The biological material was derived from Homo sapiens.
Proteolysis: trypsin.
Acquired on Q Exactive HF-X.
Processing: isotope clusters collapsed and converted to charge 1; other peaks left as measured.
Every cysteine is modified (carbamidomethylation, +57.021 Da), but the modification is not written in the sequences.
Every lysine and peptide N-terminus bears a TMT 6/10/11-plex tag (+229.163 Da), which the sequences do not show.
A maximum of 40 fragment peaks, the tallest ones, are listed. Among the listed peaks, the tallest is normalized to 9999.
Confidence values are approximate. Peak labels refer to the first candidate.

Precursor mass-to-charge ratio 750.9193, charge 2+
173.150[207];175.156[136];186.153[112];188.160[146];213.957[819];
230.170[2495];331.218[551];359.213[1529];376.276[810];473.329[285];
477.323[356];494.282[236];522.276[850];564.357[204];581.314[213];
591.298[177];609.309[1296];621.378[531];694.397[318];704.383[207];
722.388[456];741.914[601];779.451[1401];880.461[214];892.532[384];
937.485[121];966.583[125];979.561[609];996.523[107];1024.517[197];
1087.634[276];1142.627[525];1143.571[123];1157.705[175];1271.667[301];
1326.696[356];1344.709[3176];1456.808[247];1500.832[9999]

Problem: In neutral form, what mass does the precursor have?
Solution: Mass (neutral) 1499.824 Da, computed as (m/z − 1.00728) × 2.

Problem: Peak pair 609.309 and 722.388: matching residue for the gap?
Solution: The two peaks differ by 113.079; this matches leucine or isoleucine (L/I), residue mass 113.084.

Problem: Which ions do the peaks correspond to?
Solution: 1500.832 -> parent; 230.170 -> tag ion; 359.213 -> b1; 779.451 -> y6; 609.309 -> b3; 522.276 -> b2; 376.276 -> y1; 979.561 -> y8; 741.914 -> parent-H2O(2+); 331.218 -> a1; 621.378 -> y4; 1142.627 -> y9; 722.388 -> b4; 892.532 -> y7; 477.323 -> y2; 694.397 -> a4; 494.282 -> a2; 880.461 -> b6; 581.314 -> a3; 704.383 -> b4-H2O; 564.357 -> y3; 1024.517 -> b8; 591.298 -> b3-H2O; 937.485 -> b7; 996.523 -> a8

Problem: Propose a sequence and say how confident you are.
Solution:
- EYSIGTGSTK (99%)

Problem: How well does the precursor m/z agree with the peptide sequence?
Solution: The calculated m/z equals 750.9191; accordingly, the error equals +0.2 ppm.